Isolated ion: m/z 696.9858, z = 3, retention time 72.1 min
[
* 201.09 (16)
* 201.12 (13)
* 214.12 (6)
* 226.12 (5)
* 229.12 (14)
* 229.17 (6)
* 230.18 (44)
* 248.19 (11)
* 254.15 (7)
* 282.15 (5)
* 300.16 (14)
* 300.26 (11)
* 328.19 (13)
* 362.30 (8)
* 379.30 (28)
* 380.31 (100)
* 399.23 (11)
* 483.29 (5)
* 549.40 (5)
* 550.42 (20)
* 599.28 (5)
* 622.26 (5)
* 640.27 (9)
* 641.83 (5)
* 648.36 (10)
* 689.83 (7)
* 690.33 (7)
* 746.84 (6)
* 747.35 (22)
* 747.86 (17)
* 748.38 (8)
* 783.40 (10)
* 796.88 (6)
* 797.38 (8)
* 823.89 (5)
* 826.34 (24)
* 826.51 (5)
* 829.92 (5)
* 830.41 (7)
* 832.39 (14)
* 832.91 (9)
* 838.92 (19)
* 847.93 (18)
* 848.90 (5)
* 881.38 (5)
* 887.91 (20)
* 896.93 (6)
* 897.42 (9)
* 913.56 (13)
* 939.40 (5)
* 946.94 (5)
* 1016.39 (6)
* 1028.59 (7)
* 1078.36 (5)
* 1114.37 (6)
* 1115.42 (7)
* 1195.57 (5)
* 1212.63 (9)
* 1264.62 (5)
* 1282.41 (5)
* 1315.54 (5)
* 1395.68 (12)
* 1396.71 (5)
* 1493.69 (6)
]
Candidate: VVEAVNS(+79.97)DS(+79.97)DSEFGIPK(+4.03)K(+4.03) [98%]
Monoisotopic mass: 2087.9305 Da | Matched intensity: 40% | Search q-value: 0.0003 | Observed mass: 2087.936 Da
Matched peaks: y3 = 380.31; y5 = 550.42; y8 = 913.56; y9 = 1028.59; y10 = 1195.57; y15 2+ = 881.38; b3 = 328.19; b4 = 399.23; y3-H2O = 362.30; y11-H3PO4 = 1212.63; y12-H3PO4 2+ = 690.33; y13-H3PO4 = 1493.69; y13-H3PO4 2+ = 747.35; y14-H3PO4 2+ = 796.88; y15-H3PO4 2+ = 832.39; y16-H3PO4 2+ = 896.93; internal-VEA-H2O = 282.15; internal-VEA = 300.16; y14-H3PO4 2+ 13C = 797.38; y16-H3PO4 2+ 13C = 897.42

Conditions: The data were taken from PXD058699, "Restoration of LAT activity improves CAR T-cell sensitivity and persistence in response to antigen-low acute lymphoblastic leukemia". The sample material stems from Homo sapiens. The sample: strain: Jurkat (CD22BBz CAR clone) co-incubated with NALM6; material: cells; time: 15 min co-incubation; extract: phosphopeptides (TiO2 and Fe-NTA enrichment); fraction: high pH fraction 5. The enzyme used for digestion was trypsin. Peptides were fragmented with HCD and the spectra were recorded on Q Exactive HF-X.